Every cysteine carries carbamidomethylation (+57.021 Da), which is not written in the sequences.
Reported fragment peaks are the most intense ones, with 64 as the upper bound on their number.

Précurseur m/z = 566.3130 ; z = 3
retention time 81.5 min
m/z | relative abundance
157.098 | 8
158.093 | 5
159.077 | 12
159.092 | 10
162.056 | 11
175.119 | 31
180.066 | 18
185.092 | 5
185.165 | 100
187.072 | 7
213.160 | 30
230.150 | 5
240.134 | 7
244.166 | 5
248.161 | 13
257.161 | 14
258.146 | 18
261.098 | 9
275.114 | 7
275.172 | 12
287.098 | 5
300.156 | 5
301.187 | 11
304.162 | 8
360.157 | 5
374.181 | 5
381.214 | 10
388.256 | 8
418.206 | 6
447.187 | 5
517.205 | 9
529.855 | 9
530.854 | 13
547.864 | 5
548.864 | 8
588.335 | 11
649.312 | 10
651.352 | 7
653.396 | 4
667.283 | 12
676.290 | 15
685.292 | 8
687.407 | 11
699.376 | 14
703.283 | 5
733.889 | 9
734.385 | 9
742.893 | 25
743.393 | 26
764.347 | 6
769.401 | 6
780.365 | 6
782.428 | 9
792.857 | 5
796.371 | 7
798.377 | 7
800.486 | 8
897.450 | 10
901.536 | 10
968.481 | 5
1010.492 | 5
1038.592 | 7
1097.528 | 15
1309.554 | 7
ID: LVSPFDHTIVAEIQK
Match probability: 99%
Elemental formula: C78H125N19O23
Monoisotopic mass: 1695.9196 Da
Mass error: -1.4 ppm
Source protein: Phospholipid-transporting ATPase (CHLRE_12g536000v5, A0A2K3D560)
Organism: Chlamydomonas reinhardtii
Measured neutral mass: 1695.917 Da
Order not shown by the fragments: L1-V2, P4-D6, A11-E12, Q14-K15
Explained peaks: 275.172: y2 | 388.256: y3 | 588.335: y5 | 687.407: y6 | 800.486: y7 | 901.536: y8 | 1038.592: y9 | 699.376: y12++ | 742.893: y13++ | 213.160: b2 | 897.450: b8 | 257.161: y2-H2O | 258.146: y2-NH3 | 733.889: y13-H2O++ | 734.385: y13-NH3++ | 185.165: a2 | 300.156: internal-VAE | 360.157: internal-PFD | 447.187: internal-SPFD | 743.393: y13++ isotope

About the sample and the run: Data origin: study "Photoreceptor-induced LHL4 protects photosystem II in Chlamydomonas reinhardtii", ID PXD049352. The sample derives from Chlamydomonas reinhardtii. The digesting enzyme was trypsin. MS/MS acquired on Orbitrap Exploris 480.